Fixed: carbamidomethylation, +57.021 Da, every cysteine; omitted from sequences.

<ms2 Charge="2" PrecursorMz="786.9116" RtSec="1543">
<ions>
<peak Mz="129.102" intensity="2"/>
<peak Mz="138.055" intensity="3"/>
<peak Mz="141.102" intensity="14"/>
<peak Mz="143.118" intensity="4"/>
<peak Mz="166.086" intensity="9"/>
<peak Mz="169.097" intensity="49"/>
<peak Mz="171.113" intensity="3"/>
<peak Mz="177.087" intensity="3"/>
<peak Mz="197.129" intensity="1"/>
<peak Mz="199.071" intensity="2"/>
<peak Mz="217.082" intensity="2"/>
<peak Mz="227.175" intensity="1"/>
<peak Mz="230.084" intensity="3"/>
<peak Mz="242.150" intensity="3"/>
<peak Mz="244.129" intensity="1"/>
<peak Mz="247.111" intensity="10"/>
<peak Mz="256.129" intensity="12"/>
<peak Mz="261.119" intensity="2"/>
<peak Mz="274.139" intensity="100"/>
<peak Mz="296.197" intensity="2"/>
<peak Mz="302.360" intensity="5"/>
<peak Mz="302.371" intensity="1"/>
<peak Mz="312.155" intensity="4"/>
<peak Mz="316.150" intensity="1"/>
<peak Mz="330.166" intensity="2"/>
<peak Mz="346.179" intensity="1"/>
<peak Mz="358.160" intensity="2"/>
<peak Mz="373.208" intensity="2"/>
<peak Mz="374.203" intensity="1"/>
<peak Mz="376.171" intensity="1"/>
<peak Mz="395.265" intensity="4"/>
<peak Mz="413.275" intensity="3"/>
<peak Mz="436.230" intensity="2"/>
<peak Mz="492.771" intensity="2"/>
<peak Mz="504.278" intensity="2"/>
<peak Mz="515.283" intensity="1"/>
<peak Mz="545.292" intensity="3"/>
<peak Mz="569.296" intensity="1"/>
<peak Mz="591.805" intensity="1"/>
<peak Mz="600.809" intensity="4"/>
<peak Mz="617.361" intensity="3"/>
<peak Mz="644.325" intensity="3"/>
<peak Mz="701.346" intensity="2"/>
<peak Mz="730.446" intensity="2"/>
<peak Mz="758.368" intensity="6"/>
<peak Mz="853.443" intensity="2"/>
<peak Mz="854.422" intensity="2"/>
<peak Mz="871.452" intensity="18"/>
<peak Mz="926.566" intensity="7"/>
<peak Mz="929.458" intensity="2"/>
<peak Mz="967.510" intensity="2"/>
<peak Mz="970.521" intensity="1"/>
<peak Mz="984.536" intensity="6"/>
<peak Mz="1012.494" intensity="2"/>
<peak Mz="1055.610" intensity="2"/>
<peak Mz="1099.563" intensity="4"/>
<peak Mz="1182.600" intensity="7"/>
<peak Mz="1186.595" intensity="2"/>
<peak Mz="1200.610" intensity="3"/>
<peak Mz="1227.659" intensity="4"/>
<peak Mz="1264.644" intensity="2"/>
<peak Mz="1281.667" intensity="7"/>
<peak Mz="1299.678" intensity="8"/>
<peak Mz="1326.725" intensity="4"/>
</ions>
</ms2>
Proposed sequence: AVDKTENIIDTVPAS - very strong, 99%
Modified residues: none | Elemental formula: C67H113N17O26 | Calculated mass: 1571.8043 Da | Precursor mass error: +2.8 ppm | Cleavages seen: 10 of 14 | Organism: Legionella pneumophila
Marked peaks: y3+ 274.139 | PA internal 169.097 | b8+ 871.452 | PA-CO internal 141.102 | y3-H2O+ 256.129 | b12+ 1299.678 | b11-H2O+ 1182.600 | b12-H2O+ 1281.667 | b9+ 984.536 | b7+ 758.368 | IDT-H2O internal 312.155 | b10+ 1099.563 | a2+ 143.118 | b11++ 600.809 | b11+ 1200.610 | y2+ 177.087 | b2+ 171.113 | b6+ 644.325 | DT internal 217.082 | b8++ 436.230 | b8-NH3+ 854.422 | y4+ 373.208 | b9++ 492.771 | DT-H2O internal 199.071 | b8-H2O+ 853.443 | b9-NH3+ 967.510 | IDT internal 330.166 | b11-H2O++ 591.805 | b5+ 515.283 | DTV internal 316.150 | DK internal 244.129 | II internal 227.175 | VP internal 197.129
Another precursor seems to contribute: VM(+15.99)VGDEPVIIQQTK, charge 2, m/z 786.92; its peaks: b2+ 247.111 | b3+ 346.179 | y4+ 504.278 | y5+ 617.361 | y6+ 730.446 | y8+ 926.566 | y9+ 1055.610 | y11+ 1227.659 | y12+ 1326.725

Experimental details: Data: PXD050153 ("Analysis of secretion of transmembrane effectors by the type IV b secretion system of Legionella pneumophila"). Species of origin: Legionella pneumophila. Protease used: trypsin. Which instrument and fragmentation? Q Exactive and HCD.